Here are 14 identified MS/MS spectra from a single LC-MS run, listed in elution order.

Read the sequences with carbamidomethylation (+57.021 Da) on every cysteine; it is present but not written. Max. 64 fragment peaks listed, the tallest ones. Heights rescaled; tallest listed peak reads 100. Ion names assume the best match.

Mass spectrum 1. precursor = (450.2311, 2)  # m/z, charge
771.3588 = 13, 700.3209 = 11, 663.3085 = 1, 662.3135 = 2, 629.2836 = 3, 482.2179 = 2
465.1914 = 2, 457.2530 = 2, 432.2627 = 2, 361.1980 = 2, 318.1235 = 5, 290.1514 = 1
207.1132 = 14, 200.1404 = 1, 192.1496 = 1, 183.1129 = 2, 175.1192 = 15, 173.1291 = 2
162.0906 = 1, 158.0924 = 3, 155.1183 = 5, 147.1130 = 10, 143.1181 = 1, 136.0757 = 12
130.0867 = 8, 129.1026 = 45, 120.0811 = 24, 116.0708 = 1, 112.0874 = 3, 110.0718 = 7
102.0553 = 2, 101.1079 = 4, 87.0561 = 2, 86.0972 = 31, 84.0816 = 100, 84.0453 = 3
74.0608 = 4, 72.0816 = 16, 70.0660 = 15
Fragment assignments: {"84.0816": "immonium K-NH3", "120.0811": "immonium F", "175.1192": "y1", "771.3588": "y6", "700.3209": "y5", "318.1235": "y2-NH3", "101.1079": "a1", "629.2836": "y4", "158.0924": "y1-NH3", "112.0874": "immonium R-NH3", "183.1129": "b2-NH3", "482.2179": "y3", "465.1914": "y3-NH3", "290.1514": "AAF internal", "200.1404": "b2"}
Sequence: KAAFFCR
Certainty: confident, 99%

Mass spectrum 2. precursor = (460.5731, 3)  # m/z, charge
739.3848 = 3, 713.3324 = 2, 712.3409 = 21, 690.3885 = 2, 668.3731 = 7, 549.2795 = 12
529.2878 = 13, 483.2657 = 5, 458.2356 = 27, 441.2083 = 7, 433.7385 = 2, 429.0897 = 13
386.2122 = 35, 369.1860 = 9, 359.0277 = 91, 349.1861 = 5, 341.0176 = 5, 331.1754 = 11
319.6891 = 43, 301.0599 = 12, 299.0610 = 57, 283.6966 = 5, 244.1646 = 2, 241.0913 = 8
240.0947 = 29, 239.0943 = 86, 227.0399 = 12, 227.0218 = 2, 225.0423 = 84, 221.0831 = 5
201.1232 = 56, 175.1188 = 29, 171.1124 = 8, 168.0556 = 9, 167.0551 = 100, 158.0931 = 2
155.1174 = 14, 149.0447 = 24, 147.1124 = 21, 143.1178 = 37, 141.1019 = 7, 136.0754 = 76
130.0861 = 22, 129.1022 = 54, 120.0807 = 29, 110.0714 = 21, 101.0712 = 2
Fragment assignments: {"136.0754": "immonium Y", "386.2122": "y3", "175.1188": "y1", "458.2356": "b5", "712.3409": "y5", "549.2795": "y4", "369.1860": "b4-H2O", "441.2083": "b5-NH3", "668.3731": "b7", "158.0931": "y1-NH3"}
Sequence: KSGNAPIYYPNR
Certainty: fairly confident, 90%

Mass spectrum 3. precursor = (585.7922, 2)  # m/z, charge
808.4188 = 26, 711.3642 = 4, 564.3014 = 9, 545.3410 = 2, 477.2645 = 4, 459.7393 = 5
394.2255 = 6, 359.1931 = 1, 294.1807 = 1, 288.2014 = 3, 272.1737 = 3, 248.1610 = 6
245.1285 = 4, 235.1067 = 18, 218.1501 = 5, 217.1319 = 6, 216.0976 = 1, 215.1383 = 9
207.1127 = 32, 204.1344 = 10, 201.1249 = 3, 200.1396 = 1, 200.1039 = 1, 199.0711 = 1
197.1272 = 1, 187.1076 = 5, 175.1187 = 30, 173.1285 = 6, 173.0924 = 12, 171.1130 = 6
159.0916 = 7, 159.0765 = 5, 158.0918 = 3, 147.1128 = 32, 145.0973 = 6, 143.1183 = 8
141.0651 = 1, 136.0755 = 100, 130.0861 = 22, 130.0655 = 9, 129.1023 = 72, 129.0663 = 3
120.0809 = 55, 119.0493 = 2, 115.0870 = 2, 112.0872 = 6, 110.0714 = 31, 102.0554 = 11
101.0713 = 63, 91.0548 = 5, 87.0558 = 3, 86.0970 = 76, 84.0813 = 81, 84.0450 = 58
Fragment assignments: {"136.0755": "immonium Y", "84.0813": "immonium K-NH3", "129.1023": "y1-H2O", "101.0713": "immonium Q", "84.0450": "immonium Q-NH3", "120.0809": "immonium F", "207.1127": "a2", "147.1128": "y1", "808.4188": "y7", "130.0861": "y1-NH3", "235.1067": "b2", "564.3014": "y5", "248.1610": "y2", "459.7393": "y8-H2O++", "477.2645": "y4", "711.3642": "y6", "359.1931": "y3-NH3"}
Sequence: YAQPFSTQTK
Certainty: confident, 99%

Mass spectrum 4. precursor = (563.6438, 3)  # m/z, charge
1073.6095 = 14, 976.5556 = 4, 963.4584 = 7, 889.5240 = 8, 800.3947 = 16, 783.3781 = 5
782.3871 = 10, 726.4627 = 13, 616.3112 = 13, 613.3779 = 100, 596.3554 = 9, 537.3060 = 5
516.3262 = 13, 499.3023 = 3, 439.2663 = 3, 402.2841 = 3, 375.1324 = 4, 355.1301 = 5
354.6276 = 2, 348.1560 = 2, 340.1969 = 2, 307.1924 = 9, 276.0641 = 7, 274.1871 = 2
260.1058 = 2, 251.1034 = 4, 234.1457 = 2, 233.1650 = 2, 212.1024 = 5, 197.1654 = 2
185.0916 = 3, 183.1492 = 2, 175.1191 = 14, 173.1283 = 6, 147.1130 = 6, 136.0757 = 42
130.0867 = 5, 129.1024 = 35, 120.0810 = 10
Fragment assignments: {"613.3779": "y5", "136.0757": "immonium Y", "800.3947": "b7", "175.1191": "y1", "1073.6095": "y9", "616.3112": "b5", "516.3262": "y4", "726.4627": "y6", "782.3871": "b7-H2O", "307.1924": "y5++", "596.3554": "y5-NH3", "889.5240": "y7", "276.0641": "CD internal", "963.4584": "b8", "212.1024": "PN internal", "537.3060": "y9++", "976.5556": "y8", "251.1034": "SY internal", "375.1324": "VCD internal", "185.0916": "PS internal", "402.2841": "y3", "499.3023": "y4-NH3", "439.2663": "PNKV internal", "348.1560": "PSY internal", "260.1058": "VC internal", "340.1969": "PNK internal", "274.1871": "y2"}
Sequence: KIVCDPSYLPNKVR
Certainty: confident, 99%

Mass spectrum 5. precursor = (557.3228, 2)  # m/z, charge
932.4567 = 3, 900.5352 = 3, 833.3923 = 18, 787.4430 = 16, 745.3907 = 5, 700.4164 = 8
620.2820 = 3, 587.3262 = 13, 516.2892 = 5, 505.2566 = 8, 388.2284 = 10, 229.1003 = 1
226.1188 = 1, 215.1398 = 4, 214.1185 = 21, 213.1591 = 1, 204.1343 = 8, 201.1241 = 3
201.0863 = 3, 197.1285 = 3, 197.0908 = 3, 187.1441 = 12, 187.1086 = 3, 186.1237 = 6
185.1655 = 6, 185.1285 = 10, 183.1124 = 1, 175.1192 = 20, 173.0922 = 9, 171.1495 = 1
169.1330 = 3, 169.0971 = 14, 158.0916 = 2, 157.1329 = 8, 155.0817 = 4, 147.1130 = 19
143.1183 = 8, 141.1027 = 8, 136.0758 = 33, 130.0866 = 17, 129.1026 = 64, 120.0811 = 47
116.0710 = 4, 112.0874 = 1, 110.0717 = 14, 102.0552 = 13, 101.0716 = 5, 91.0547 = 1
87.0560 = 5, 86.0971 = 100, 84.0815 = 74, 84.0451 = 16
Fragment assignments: {"86.0971": "immonium L/I", "214.1185": "b2", "175.1192": "y1", "787.4430": "y8", "84.0451": "immonium Q-NH3", "587.3262": "y6", "700.4164": "y7", "186.1237": "a2", "516.2892": "y5", "101.0716": "immonium Q", "87.0560": "immonium N", "900.5352": "y9", "197.0908": "b2-NH3", "158.0916": "y1-NH3", "112.0874": "immonium R-NH3"}
Sequence: VNLSLAAAQAR
Certainty: confident, 99%

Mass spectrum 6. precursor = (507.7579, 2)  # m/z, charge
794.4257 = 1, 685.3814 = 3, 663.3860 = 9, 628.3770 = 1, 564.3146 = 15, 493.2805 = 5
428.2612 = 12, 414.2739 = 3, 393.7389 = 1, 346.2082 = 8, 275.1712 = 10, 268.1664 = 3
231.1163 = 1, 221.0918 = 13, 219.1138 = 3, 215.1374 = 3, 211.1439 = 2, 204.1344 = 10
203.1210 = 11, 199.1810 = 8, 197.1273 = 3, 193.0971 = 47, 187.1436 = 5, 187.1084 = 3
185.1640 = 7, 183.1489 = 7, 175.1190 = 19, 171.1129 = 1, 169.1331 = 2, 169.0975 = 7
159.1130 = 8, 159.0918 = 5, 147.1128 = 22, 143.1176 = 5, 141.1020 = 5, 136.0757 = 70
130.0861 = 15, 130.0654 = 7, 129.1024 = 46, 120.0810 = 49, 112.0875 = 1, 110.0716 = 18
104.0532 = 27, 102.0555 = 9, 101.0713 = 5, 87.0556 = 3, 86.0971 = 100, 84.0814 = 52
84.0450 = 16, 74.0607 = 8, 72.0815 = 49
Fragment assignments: {"136.0757": "immonium Y", "84.0814": "immonium K-NH3", "72.0815": "immonium V", "120.0810": "immonium F", "193.0971": "a2", "129.1024": "y1-H2O", "104.0532": "immonium M", "147.1128": "y1", "130.0861": "y1-NH3", "564.3146": "y6", "221.0918": "b2", "203.1210": "MV-CO internal", "275.1712": "y3", "663.3860": "y7", "346.2082": "y4", "143.1176": "VA-CO internal", "493.2805": "y5", "219.1138": "AF internal", "794.4257": "y8", "171.1129": "VA internal", "231.1163": "MV internal"}
Sequence: GYMVAFAGAK
Certainty: confident, 98%

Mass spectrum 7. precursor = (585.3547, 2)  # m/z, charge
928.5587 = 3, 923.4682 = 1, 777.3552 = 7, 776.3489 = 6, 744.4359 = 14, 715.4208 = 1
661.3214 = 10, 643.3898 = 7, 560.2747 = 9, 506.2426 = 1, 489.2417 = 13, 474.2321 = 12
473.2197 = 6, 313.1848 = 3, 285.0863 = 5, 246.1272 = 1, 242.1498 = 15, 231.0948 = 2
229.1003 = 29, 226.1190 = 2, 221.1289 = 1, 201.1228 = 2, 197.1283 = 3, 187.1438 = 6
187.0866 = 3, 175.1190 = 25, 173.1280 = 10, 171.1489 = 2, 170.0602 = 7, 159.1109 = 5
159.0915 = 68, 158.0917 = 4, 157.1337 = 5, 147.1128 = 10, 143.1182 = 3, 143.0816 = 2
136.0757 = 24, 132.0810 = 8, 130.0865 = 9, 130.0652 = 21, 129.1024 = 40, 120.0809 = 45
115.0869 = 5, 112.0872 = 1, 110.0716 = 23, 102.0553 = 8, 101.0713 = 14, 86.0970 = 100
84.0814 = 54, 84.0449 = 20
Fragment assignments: {"86.0970": "immonium L/I", "175.1190": "y1", "242.1498": "b3", "744.4359": "y8", "643.3898": "y7", "115.0869": "a2", "158.0917": "y1-NH3", "928.5587": "y10", "313.1848": "b4", "143.0816": "b2", "112.0872": "immonium R-NH3"}
Sequence: AAVAITGIIAGGR
Certainty: confident, 98%

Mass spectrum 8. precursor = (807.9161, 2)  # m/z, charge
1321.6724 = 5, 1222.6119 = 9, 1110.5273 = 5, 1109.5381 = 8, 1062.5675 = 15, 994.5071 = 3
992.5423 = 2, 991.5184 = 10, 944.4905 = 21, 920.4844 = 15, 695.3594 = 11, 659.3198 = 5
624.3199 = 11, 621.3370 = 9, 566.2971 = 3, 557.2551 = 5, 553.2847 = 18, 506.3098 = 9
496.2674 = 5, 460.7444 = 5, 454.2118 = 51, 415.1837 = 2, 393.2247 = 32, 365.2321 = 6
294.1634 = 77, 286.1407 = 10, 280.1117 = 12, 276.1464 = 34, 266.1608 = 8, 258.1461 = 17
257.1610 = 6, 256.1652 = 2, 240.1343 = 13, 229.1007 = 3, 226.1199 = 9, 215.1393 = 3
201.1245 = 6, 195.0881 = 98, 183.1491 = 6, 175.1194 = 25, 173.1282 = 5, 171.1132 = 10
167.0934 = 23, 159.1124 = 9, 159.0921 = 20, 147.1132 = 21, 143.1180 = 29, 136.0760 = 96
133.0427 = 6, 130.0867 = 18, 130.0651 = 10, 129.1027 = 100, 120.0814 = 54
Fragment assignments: {"129.1027": "y1-H2O", "195.0881": "b2", "120.0814": "immonium F", "454.2118": "y3", "276.1464": "b3-H2O", "393.2247": "b4", "143.1180": "AV-CO internal", "167.0934": "a2", "147.1132": "y1", "553.2847": "y4", "130.0867": "y1-NH3", "1062.5675": "b11", "920.4844": "b9", "624.3199": "y5", "695.3594": "y6", "171.1132": "AV internal", "286.1407": "LDG internal", "991.5184": "b10", "1222.6119": "y11", "621.3370": "b6", "506.3098": "b5", "1109.5381": "y10", "266.1608": "a3", "365.2321": "a4", "133.0427": "immonium C(cam)", "496.2674": "b10++", "460.7444": "b9++", "1321.6724": "b13", "994.5071": "y9", "415.1837": "LDGE internal", "256.1652": "GVV internal"}
Sequence: HGVVLDGEIAAVCFK
Certainty: confident, 99%

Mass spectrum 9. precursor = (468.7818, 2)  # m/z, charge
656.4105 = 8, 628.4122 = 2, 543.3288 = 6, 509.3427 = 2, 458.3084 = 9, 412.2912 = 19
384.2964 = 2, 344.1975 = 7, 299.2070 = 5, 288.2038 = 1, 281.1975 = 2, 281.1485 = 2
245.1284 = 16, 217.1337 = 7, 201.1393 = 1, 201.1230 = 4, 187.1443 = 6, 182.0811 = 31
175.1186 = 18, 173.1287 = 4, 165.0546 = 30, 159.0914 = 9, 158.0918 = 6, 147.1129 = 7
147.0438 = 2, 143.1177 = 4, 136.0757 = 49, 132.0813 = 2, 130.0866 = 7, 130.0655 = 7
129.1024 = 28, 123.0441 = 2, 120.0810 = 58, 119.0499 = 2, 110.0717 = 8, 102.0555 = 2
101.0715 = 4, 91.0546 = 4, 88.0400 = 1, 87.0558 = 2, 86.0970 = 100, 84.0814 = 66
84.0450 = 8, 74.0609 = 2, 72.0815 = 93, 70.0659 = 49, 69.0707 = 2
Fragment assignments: {"86.0970": "immonium L/I", "72.0815": "immonium V", "84.0814": "immonium K-NH3", "120.0810": "immonium F", "136.0757": "immonium Y", "70.0659": "immonium P", "182.0811": "y1", "412.2912": "b4", "245.1284": "PF internal", "656.4105": "b6", "217.1337": "PF-CO internal", "344.1975": "PFV internal", "299.2070": "b3", "509.3427": "b5", "628.4122": "a6", "384.2964": "a4", "281.1975": "b3-H2O", "281.1485": "y2"}
Sequence: KAVIPFVY
Certainty: confident, 99%

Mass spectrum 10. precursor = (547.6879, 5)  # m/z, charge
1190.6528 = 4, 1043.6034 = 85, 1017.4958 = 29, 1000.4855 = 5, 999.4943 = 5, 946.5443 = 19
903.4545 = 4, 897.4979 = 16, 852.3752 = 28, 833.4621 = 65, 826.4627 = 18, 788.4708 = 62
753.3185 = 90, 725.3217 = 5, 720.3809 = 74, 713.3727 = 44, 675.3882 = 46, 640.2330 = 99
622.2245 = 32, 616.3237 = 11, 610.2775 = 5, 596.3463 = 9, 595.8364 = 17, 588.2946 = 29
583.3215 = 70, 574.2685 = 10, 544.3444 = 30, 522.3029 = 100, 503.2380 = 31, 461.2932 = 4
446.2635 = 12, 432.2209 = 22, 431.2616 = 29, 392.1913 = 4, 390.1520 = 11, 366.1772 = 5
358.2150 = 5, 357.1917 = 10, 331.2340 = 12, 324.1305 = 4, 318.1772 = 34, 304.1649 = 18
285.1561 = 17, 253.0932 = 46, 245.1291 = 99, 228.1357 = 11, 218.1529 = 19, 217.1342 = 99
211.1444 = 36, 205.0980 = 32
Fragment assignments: {"522.3029": "y9++", "1043.6034": "y9", "720.3809": "y6", "583.3215": "y5", "833.4621": "y7", "713.3727": "PIIHHD internal", "205.0980": "b2", "503.2380": "IHHD internal", "1017.4958": "b9", "432.2209": "b4", "946.5443": "y8", "218.1529": "y2", "304.1649": "b3", "285.1561": "GVQ internal", "595.8364": "y10++", "446.2635": "y4", "331.2340": "y3", "390.1520": "HHD internal", "366.1772": "HDI internal", "358.2150": "FPI internal", "1000.4855": "b9-NH3", "999.4943": "b9-H2O", "1190.6528": "y10", "903.4545": "b8"}
Sequence: FGVQIDDKNWPPFFPIIHHDIAK
Certainty: confident, 99%

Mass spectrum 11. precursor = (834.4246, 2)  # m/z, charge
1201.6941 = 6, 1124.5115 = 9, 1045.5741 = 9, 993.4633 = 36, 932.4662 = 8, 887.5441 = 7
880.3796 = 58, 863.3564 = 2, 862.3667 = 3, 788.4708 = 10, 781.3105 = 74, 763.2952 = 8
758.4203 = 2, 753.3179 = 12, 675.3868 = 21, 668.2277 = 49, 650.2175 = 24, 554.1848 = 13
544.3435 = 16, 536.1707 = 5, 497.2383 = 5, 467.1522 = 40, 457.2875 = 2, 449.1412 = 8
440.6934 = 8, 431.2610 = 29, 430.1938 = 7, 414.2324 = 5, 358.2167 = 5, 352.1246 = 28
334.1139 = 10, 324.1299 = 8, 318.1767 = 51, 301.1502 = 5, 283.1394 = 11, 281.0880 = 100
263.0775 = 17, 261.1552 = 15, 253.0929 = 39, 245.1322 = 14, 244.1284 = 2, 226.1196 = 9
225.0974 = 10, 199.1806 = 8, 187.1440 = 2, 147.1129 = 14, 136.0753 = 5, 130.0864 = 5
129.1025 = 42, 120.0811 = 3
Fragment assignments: {"880.3796": "b8", "318.1767": "y3", "129.1025": "y1-H2O", "993.4633": "b9", "431.2610": "y4", "675.3868": "y6", "544.3435": "y5", "261.1552": "y2", "147.1129": "y1", "283.1394": "ANP internal", "788.4708": "y7", "1124.5115": "b10", "440.6934": "b8++", "301.1502": "y3-NH3", "130.0864": "y1-NH3", "414.2324": "y4-NH3", "358.2167": "IML internal", "497.2383": "b9++", "862.3667": "b8-H2O", "863.3564": "b8-NH3", "244.1284": "y2-NH3"}
Sequence: QHANPNMSIMLIGNK
Certainty: confident, 99%

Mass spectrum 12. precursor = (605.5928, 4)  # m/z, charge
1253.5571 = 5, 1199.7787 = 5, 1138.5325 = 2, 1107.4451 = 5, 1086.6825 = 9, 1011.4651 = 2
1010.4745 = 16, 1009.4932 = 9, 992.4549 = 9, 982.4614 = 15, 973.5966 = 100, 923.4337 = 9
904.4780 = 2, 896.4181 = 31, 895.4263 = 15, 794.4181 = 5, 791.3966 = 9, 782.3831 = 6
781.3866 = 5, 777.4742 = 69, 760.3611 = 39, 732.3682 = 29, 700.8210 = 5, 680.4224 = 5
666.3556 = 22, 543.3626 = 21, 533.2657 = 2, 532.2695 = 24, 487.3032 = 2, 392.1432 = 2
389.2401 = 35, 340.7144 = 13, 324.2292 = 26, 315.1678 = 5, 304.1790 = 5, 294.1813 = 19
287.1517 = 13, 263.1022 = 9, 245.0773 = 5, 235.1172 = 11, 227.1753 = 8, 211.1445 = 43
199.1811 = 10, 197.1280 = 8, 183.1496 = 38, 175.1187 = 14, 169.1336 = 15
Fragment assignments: {"973.5966": "y9", "777.4742": "y7", "211.1445": "PI internal", "760.3611": "b6", "183.1496": "PI-CO internal", "389.2401": "y7++", "732.3682": "a6", "324.2292": "PIL internal", "532.2695": "b4", "543.3626": "y5", "1010.4745": "b8", "982.4614": "a8", "169.1336": "PV-CO internal", "175.1187": "y1", "287.1517": "b2-NH3", "340.7144": "y6++", "235.1172": "PH internal", "199.1811": "IL-CO internal", "1086.6825": "y10", "992.4549": "b8-H2O", "923.4337": "b7", "197.1280": "PV internal", "227.1753": "IL internal", "315.1678": "b5++", "1199.7787": "y11", "304.1790": "b2", "680.4224": "y6", "487.3032": "y9++"}
Sequence: FRPMPMYSPILLPVPHALALR
Certainty: confident, 99%
Likely interfering peptide: ISKEEFGLIFDELDDTRDFK (4+, m/z 605.05): y2 294.1813, y5 666.3556, y6 781.3866, b7 791.3966, y7 896.4181, b8 904.4780, y8 1009.4932

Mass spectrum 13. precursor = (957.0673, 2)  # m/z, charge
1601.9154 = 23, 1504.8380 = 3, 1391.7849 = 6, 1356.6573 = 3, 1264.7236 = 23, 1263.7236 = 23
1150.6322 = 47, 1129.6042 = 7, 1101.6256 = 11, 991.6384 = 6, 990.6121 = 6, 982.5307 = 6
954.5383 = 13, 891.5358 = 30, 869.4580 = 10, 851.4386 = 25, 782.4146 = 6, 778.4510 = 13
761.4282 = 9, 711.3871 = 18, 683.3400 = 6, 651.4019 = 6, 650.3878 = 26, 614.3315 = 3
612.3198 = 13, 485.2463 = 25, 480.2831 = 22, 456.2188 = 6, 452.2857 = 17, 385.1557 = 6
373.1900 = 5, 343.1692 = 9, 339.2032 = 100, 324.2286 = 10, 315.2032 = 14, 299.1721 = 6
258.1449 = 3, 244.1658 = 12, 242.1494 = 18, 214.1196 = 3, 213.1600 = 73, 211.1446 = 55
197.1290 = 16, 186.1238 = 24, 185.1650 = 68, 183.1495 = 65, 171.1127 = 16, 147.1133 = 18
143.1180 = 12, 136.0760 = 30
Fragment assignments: {"339.2032": "PLQ internal", "213.1600": "b2", "185.1650": "a2", "1150.6322": "y10", "891.5358": "y8", "650.3878": "y6", "1264.7236": "y11 isotope", "1263.7236": "y11", "1601.9154": "y14", "480.2831": "y4", "147.1133": "y1", "711.3871": "PLQICV internal", "452.2857": "PLQI internal", "778.4510": "y7", "612.3198": "PLQIC internal", "761.4282": "y7-NH3", "990.6121": "y9", "1391.7849": "y12", "299.1721": "LQG internal", "373.1900": "ICV internal", "258.1449": "GLS internal", "1504.8380": "y13"}
Sequence: LVVPLQICVLQGLSFVK
Certainty: confident, 99%

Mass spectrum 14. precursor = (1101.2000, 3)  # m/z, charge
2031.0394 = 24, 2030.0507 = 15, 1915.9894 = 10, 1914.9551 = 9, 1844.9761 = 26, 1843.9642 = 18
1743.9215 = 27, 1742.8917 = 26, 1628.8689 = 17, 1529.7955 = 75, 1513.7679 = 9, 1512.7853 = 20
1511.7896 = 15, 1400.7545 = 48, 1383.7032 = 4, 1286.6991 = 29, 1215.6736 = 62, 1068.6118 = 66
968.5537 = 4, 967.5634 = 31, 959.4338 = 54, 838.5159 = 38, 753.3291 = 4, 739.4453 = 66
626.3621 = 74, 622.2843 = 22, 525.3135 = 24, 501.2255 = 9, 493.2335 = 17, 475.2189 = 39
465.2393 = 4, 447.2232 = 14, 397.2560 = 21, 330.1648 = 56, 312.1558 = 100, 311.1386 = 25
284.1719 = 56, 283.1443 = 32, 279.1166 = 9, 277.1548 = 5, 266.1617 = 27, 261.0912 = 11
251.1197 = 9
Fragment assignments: {"312.1558": "b3-H2O", "1529.7955": "y13", "626.3621": "y5", "739.4453": "y6", "1068.6118": "y9", "1215.6736": "y10", "330.1648": "b3", "284.1719": "y2", "1400.7545": "y12", "475.2189": "b4-H2O", "838.5159": "y7", "283.1443": "YF-CO internal", "967.5634": "y8", "1286.6991": "y11", "266.1617": "y2-H2O", "1742.8917": "y15", "1844.9761": "y16 isotope", "311.1386": "YF internal", "525.3135": "y4", "622.2843": "b5-H2O", "397.2560": "y3", "1512.7853": "y13-NH3", "1843.9642": "y16", "1628.8689": "y14", "493.2335": "b4", "1511.7896": "y13-H2O", "261.0912": "ME internal", "251.1197": "FM-CO internal", "279.1166": "FM internal", "277.1548": "LY internal", "753.3291": "b6-H2O"}
Sequence: ESLYFMETSALDATNVENAFTEVLTQIHK
Certainty: confident, 99%

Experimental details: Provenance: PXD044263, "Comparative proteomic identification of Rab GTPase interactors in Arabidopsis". The analysed material came from Arabidopsis thaliana. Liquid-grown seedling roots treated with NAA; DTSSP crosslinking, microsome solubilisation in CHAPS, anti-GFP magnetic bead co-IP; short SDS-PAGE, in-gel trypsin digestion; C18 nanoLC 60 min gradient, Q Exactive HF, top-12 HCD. enzyme=trypsin.